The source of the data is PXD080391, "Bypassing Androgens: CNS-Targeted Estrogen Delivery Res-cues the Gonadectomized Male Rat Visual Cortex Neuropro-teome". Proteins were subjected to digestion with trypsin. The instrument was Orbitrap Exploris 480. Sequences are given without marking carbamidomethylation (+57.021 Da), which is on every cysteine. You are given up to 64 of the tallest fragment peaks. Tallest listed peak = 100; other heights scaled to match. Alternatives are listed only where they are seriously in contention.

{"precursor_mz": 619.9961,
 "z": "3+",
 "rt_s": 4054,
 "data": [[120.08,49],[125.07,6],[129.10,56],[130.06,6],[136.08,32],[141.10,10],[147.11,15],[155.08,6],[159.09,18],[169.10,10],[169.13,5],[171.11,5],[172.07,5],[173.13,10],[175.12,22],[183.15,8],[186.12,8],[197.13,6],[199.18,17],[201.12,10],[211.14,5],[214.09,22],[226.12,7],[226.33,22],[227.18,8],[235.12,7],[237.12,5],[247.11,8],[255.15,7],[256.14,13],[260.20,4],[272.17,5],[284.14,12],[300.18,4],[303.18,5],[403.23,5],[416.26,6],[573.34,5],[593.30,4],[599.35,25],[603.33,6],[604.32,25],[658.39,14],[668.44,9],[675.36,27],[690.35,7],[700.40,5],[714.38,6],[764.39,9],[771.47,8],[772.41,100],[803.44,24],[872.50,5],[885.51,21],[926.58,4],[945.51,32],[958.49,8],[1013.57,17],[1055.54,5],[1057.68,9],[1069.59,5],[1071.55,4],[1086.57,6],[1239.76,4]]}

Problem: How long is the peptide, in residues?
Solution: The peptide is 17 residues long.

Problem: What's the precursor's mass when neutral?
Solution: It comes to 1856.966 Da, via (m/z − 1.00728) × 3.

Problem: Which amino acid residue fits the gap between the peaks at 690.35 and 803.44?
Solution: It works out to 113.09, which fits leucine or isoleucine (L/I) (residue mass 113.08).

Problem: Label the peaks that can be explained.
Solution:
772.41: y(7)
120.08: Imm-F
675.36: y(6)
604.32: y(5)
803.44: b(8)
175.12: y(1)
159.09: Imm-W
201.12: b(2)
173.13: a(2)
958.49: y(8)
255.15: y(2)-NH3
690.35: b(7)
226.12: internal-PAG
603.33: internal-PHTGPL
1086.57: b(10)
272.17: y(2)
1055.54: y(9)
593.30: b(6)

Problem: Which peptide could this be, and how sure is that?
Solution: LSPHTGPLPWPAGFQPR 99%

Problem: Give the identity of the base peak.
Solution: It is y(7) at m/z 772.41: the last 7 residues (PAGFQPR), charge 1+.

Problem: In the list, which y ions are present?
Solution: y1, y2, y5, y6, y7, y8 and y9.

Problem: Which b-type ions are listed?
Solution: b2, b6, b7, b8 and b10.

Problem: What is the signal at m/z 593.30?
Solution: That peak, m/z 593.30, is b(6): the first 6 residues (LSPHTG), charge 1+.